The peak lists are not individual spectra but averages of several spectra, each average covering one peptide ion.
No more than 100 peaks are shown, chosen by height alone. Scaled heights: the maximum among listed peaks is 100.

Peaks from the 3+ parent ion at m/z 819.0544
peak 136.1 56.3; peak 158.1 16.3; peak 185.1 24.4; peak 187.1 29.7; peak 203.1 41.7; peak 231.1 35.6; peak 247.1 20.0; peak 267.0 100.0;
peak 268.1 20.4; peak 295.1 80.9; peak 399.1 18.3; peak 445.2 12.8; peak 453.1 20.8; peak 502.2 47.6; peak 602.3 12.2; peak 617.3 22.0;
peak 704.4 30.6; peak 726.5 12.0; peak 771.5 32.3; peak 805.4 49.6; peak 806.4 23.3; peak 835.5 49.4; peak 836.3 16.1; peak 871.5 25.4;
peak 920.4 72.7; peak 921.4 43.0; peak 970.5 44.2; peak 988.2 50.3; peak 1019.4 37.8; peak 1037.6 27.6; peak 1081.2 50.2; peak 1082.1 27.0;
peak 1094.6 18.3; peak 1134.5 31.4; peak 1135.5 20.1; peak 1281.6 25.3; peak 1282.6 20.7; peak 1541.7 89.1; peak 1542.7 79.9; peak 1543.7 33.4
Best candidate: M(+15.99)FSVAAYKPYFDVDTSDVVER (99%)
Residues the ladder does not order: M1-F2, A5-Y7, P9-Y10, V18-R21
Peak labels:
ion	m/z
y4	502.2
y5	617.3
y6	704.4
y7	805.4
y8	920.4
y9	1019.4
y10	1134.5
y11	1281.6
y13	1541.7
y13++	771.5
y14++	835.5
y17++	988.2
y18++	1037.6
y19++	1081.2
b2	295.1
y1-NH3	158.1
a2	267.0
a4	453.1
imm. Y	136.1
y7 isotope	806.4
y8 isotope	921.4
y10 isotope	1135.5
y11 isotope	1282.6
y13 isotope	1542.7

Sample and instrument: The sample was sourced from Zea mays. Which fragmentation method? HCD. Low-resolution MS/MS; allow 0.5 m/z on fragment masses.